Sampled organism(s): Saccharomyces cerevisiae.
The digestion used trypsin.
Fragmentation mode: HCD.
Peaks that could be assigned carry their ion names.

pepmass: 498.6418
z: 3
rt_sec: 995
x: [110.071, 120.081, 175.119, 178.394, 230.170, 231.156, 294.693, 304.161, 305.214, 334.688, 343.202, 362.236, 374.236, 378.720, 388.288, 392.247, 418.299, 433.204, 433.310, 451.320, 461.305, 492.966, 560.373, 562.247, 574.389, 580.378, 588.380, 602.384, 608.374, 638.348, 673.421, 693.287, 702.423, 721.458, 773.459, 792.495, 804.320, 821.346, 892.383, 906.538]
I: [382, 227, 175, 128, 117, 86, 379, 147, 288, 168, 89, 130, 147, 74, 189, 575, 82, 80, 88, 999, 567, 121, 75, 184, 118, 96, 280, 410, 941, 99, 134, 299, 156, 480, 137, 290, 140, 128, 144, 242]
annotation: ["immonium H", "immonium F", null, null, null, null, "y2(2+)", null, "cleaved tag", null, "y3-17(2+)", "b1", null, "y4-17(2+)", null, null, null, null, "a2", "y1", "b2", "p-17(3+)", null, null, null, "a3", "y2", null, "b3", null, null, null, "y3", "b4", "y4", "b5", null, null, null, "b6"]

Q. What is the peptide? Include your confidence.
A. [TMTpro]-GVFLANHK[TMTpro]
Assignment confidence: very high

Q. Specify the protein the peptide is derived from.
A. Ubiquitin-ribosomal protein eS31 fusion protein (RPS31, P05759), residues 129 to 136.

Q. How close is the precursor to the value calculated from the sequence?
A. That is an error of +1.6 ppm, since the calculated m/z is 498.6410.

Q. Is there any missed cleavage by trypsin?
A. No missed sites.